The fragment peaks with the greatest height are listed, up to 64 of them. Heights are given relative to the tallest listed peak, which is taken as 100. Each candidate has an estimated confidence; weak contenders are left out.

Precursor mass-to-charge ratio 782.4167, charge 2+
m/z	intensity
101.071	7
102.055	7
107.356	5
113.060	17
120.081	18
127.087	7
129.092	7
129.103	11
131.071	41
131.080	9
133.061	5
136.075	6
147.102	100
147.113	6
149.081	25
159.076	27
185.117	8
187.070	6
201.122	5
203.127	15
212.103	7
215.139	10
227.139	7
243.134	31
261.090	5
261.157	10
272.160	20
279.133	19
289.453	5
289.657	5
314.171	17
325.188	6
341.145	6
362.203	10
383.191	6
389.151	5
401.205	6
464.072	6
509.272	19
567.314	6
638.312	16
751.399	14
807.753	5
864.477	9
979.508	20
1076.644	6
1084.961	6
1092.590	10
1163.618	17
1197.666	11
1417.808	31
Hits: {"SALEALDILEFTNK": 0.99}
Mods: none
Chemical formula: C70H114N16O24
Calculated mass: 1562.8192 Da
Precursor mass error: -0.2 ppm
Bond coverage: 12 of 13
Observed mass: 1562.819 Da
Residues whose order the peaks leave open: S1-A2
Fragment assignments: {"159.076": "b2", "979.508": "y8", "272.160": "b3", "509.272": "y4", "120.081": "immonium F", "1163.618": "y10", "314.171": "int. ALE", "638.312": "y5", "751.399": "y6", "129.103": "y1-H2O", "261.157": "y2", "1092.590": "y9", "362.203": "y3", "131.080": "a2", "864.477": "y7", "102.055": "immonium E", "383.191": "b4-H2O", "147.113": "y1", "567.314": "b6-H2O", "401.205": "b4"}

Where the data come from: The enzyme used for digestion was trypsin. For these measurements the instrument was Q Exactive HF and fragmentation was done by HCD.